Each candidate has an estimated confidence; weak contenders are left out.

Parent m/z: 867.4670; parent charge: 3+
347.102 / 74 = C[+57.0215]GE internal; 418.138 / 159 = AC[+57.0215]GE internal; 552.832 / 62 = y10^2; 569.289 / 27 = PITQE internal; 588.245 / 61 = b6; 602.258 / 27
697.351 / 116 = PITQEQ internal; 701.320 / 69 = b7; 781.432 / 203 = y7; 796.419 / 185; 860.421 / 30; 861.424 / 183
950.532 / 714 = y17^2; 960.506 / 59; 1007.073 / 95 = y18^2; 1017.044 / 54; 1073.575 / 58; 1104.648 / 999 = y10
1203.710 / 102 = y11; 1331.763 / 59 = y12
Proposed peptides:
1. VAC[+57.0215]GEALPITQEQVPLIGHAIEVR (confidence 90%)
Modifications: carbamidomethylation on C3; Molecular formula: C114H190N32O35S; Calculated monoisotopic mass: 2599.3792 Da; Explained intensity: 82%; Bond coverage: 6 of 23; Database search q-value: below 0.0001; From protein: Biotin carboxylase (mccA, Q88FM2); Protein's organism: Pseudomonas putida; Order not fixed by the main ion series: V1-A6, P8-E12, P15-I17, G18-R24

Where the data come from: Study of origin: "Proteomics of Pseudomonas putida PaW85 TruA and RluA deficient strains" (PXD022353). The material is from Pseudomonas putida KT2440. Sample conditions: strain: PaW85 (KT2440 isogenic); material: whole cells; genotype: wild type; medium: M9 glucose + casamino acids; time: mid-log phase. Protease used: trypsin. MS instrument: LTQ Orbitrap XL.